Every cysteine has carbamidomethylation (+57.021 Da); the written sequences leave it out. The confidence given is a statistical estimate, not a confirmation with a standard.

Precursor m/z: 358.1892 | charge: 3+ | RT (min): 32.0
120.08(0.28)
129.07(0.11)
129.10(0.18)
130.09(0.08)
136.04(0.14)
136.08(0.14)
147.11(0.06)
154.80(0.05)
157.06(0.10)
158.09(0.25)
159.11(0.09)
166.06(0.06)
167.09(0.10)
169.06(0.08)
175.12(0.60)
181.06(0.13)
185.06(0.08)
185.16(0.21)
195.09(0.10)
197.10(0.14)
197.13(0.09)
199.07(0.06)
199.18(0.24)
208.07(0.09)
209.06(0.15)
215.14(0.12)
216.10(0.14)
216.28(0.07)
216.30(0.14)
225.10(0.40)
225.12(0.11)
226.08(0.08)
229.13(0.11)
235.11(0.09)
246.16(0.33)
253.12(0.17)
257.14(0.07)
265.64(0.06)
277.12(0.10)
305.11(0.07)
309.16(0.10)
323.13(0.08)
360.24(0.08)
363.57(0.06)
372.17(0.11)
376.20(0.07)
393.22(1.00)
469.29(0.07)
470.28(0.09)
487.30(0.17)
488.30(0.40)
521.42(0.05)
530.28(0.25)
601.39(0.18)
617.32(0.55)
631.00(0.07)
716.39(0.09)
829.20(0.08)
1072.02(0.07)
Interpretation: NELVSHFAR (0.99)
Chemical formula: C47H73N15O14 | Theoretical neutral mass: 1071.5461 Da | Mass error: -0.3 ppm | Matched intensity: 50% | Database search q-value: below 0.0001 | Order taken from the database: N1-L3
Ion assignments:
120.08: imm. F
158.09: y1-NH3
175.12: y1
197.10: internal-SH-CO
216.10: a2
225.10: internal-SH
226.08: b2-H2O
229.13: y2-NH3
246.16: y2
265.64: y4++
309.16: y5++
372.17: internal-SHF
376.20: y3-NH3
393.22: y3
530.28: y4
617.32: y5
716.39: y6

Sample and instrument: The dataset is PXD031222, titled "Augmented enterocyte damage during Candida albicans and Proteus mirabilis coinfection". Species in the dataset: Candida albicans and Proteus mirabilis HI4320. Experimental condition: strain: HI4320; medium: KBM cell culture medium; treatment: none (unconditioned medium); time: 5 h. Digestion of the proteins employed trypsin. The instrument in this experiment was Q Exactive HF.